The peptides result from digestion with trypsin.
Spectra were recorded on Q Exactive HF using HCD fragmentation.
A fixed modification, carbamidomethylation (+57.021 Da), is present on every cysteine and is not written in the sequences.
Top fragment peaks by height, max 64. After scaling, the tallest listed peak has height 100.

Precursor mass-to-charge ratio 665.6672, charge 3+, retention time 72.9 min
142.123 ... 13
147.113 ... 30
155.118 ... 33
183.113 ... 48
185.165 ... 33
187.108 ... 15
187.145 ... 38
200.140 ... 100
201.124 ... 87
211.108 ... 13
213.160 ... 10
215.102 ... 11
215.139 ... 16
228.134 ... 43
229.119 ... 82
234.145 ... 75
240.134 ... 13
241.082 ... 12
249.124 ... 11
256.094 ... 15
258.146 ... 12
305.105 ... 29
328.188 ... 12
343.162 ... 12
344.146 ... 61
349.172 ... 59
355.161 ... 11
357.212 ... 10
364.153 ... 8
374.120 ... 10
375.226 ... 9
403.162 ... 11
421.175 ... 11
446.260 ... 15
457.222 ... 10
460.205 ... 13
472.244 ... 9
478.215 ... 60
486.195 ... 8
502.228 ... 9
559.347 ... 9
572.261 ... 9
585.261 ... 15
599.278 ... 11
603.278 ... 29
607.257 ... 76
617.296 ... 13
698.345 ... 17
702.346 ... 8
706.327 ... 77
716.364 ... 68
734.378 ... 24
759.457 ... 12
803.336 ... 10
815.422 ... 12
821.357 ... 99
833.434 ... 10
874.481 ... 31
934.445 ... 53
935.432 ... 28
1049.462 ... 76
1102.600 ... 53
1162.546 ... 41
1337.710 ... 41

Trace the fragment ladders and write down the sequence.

Precursor m/z 665.6672 at 3+ works out to 1993.980 Da neutral mass.

From a start of water plus a proton (19.018), the y ions read from the C-terminal end:
y1 147.113: +128.095 = K
y2 234.145: +87.032 = S
y3 349.172: +115.027 = D
y4 478.215: +129.043 = E
y5 607.257: +129.042 = E
y6 706.327: +99.070 = V
y7 821.357: +115.030 = D
y8 934.445: +113.088 = L/I
y9 1049.462: +115.017 = D
y10 1162.546: +113.084 = L/I
Gap between the last y ion and the whole peptide (MH+): 832.44 = an open gap

b ladder as read from the N-terminus, with a proton (1.007) as the base:
b2 215.139: +214.132 = a gap that fits L/I + T (order open)
b 734.378: +519.239 = an open gap
b 833.434: +99.056 = V

From these steps alone: <214.132><519.239>VLDLDVEEDSK. Mass does not tell L from I, so L stands for either.

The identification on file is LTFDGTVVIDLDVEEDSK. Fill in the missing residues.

The gap of 214.132 is LT, calculated 214.132.
The gap of 519.239 is FDGTV, calculated 519.233.
Calculated mass 1993.973 Da; observed 1993.980 Da.

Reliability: very strong, 99%
Fragment ions:
m/z 147.113: y1
m/z 183.113: int. TV-H2O
m/z 185.165: int. VI-CO
m/z 187.108: int. DV-CO
m/z 187.145: a2
m/z 201.124: int. TV
m/z 213.160: int. VI
m/z 215.102: int. DV
m/z 215.139: b2
m/z 229.119: int. ID
m/z 234.145: y2
m/z 240.134: int. GTV-H2O
m/z 249.124: int. TF
m/z 258.146: int. GTV
m/z 328.188: int. VID
m/z 344.146: int. DLD
m/z 349.172: y3
m/z 357.212: int. GTVV
m/z 364.153: int. TFD
m/z 374.120: int. EED
m/z 421.175: int. TFDG
m/z 460.205: y4-H2O
m/z 478.215: y4
m/z 607.257: y5
m/z 617.296: b6-H2O
m/z 706.327: y6
m/z 716.364: b7-H2O
m/z 734.378: b7
m/z 803.336: y7-H2O
m/z 815.422: b8-H2O
m/z 821.357: y7
m/z 833.434: b8
m/z 934.445: y8
m/z 1049.462: y9
m/z 1162.546: y10